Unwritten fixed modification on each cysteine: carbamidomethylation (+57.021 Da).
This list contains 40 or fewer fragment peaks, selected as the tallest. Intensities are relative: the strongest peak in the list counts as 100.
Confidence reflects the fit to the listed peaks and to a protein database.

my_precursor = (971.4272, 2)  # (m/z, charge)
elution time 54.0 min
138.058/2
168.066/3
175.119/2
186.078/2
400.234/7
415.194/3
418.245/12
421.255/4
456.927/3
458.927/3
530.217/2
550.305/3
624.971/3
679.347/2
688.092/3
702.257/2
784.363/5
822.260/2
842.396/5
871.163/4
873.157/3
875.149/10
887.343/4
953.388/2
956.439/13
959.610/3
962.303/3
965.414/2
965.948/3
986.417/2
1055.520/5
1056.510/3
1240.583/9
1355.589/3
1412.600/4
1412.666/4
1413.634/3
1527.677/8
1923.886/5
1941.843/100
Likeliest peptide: EADVDGDGQVNYEEFVR
Certainty: 0.99
Monoisotopic mass: 1940.8388 Da; Error: +0.5 ppm; Backbone bonds with an ion: 10 of 16; Measured neutral mass: 1940.840 Da; Order taken from the database: E1-V4, G6-D7, G8-Q9, F15-V16
Peak identities:
- precursor, 1941.843
- y7, 956.439
- y10, 1240.583
- y13, 1527.677
- y6, 842.396
- y8, 1055.520
- y3, 421.255
- b9, 887.343
- y12, 1412.666
- y4, 550.305
- b5, 530.217
- y5, 679.347
- y1, 175.119
- b10, 986.417
- b7, 702.257

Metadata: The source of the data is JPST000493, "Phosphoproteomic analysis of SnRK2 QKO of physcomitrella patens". The proteins underwent trypsin digestion. Measured on TripleTOF 5600.